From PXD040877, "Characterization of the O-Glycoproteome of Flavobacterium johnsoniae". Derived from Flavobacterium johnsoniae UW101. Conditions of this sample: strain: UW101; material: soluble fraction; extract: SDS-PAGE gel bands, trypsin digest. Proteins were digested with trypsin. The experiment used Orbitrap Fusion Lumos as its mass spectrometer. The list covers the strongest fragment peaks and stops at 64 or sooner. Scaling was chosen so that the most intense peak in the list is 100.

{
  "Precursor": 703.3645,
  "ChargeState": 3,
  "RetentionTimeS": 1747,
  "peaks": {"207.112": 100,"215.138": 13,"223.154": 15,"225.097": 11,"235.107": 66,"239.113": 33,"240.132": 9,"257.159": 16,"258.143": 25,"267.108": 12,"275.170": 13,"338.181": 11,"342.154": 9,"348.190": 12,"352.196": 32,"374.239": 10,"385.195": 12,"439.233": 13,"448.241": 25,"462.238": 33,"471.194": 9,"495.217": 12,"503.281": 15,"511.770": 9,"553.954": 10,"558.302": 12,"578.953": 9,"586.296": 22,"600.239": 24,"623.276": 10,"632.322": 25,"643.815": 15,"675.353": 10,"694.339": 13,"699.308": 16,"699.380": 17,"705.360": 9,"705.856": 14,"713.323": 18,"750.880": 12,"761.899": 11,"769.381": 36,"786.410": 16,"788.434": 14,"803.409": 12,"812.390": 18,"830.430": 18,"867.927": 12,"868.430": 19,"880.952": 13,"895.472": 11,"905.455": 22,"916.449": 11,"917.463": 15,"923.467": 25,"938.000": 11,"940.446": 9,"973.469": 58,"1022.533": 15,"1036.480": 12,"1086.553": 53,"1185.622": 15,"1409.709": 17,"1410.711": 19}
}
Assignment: AYLTHISHVLGFHEEVQK
Reliability: 99%
Other candidates: nothing close
Modifications: none | Molecular formula: C97H146N26O27 | Calculated monoisotopic mass: 2107.0851 Da | Intensity explained: 78% | Bond coverage: 15 of 17 | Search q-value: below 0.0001 | Order not fixed by the main ion series: A1-Y2, Q17-K18
Peak assignments: 207.112: a2, 235.107: b2, 973.469: y8, 1086.553: y9, 769.381: y6, 462.238: b8²⁺, 239.113: int TH, 352.196: int LTH, 258.143: y2-NH3, 632.322: y5, 923.467: b8, 905.455: b8-H2O, 586.296: b5, 1410.711: y12 13C, 868.430: b15²⁺ 13C, 830.430: y14²⁺, 699.380: b6, 1409.709: y12, 786.410: b7, 257.159: y2-H2O, 1185.622: y10, 1022.533: b9, 503.281: y4, 917.463: b16²⁺, 705.856: y12²⁺ 13C, 275.170: y2, 880.952: y15²⁺, 215.138: int LT, 803.409: b14²⁺, 867.927: b15²⁺, 348.190: b3, 385.195: y6²⁺, 558.302: a5, 267.108: int HE, 495.217: int HEEV, 916.449: y7, 895.472: a8, 761.899: y13²⁺, 225.097: int SH, 338.181: int HIS, 374.239: y3, 342.154: int GFH, 705.360: y12²⁺, 471.194: int GFHE, 511.770: b9²⁺